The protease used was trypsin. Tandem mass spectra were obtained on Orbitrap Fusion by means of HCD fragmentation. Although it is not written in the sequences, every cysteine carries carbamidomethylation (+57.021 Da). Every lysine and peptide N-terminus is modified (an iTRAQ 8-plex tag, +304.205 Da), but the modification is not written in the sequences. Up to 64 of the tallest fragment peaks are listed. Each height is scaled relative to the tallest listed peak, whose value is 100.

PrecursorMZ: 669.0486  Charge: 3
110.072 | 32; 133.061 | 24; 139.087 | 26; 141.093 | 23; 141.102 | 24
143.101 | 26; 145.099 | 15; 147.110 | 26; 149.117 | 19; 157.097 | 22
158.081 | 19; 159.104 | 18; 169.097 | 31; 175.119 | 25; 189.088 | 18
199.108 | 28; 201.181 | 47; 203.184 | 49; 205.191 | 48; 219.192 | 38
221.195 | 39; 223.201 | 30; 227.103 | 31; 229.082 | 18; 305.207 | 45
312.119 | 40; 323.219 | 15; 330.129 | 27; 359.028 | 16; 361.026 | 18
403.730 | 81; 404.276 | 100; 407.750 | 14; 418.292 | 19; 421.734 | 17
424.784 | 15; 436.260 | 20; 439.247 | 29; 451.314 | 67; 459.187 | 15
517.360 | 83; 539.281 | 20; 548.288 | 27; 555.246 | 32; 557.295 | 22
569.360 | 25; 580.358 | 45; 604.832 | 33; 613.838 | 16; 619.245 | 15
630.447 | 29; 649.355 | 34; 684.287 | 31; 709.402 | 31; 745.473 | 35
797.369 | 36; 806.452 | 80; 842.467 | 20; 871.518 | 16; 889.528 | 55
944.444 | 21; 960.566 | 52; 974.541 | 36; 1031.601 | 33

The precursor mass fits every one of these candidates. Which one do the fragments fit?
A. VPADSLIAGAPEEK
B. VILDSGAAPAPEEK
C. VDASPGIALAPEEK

It is B, VILDSGAAPAPEEK. The b and y ions that match come to 7 for A, 14 for B and 7 for C.

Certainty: 99%
Labelled peaks: y4++ 403.730, b1 404.276, y5++ 439.247, y1 451.314, b2 517.360, y2 580.358, b3 630.447, y3 709.402, b4 745.473, y4 806.452, b6-H2O 871.518, b6 889.528, b7 960.566, y6 974.541, b8 1031.601